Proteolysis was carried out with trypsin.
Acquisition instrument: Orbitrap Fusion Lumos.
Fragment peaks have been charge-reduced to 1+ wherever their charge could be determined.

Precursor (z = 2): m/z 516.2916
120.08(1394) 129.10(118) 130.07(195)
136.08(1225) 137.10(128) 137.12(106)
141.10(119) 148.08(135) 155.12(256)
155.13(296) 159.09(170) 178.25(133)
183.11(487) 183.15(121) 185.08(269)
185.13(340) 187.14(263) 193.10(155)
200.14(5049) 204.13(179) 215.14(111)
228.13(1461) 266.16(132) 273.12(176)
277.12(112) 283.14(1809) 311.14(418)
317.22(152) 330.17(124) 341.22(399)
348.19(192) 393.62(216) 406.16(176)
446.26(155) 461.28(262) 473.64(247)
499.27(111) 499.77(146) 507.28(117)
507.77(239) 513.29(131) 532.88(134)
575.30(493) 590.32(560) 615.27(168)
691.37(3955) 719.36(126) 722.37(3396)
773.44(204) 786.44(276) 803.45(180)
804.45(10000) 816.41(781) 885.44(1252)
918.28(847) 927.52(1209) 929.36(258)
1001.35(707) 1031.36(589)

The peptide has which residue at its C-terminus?
R (arginine).

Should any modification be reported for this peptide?
Yes, the peptide is modified: a heavy SILAC label on R8.

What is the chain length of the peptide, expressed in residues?
The peptide is 8 residues long.

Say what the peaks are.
[(136.08, "imm(Y)"), (185.13, "y1"), (187.14, "int LT-28"), (200.14, "a2"), (215.14, "int LT"), (228.13, "b2"), (341.22, "b3"), (348.19, "y2"), (461.28, "y3"), (507.77, "prec-17^2"), (590.32, "y4"), (691.37, "y5"), (786.44, "y6-18"), (804.45, "y6")]

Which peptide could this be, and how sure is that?
- NILTEIYR[Label:13C(6)15N(4)], probability 99%

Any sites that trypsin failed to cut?
No, none.

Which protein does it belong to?
Ras-related protein Rab-11B (RAB11B, Q15907), residues 167 to 174.

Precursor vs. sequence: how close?
The m/z should be 516.2916 in theory, so the error is 0.0 ppm.

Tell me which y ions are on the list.
y1, y2, y3, y4, y5 and y6.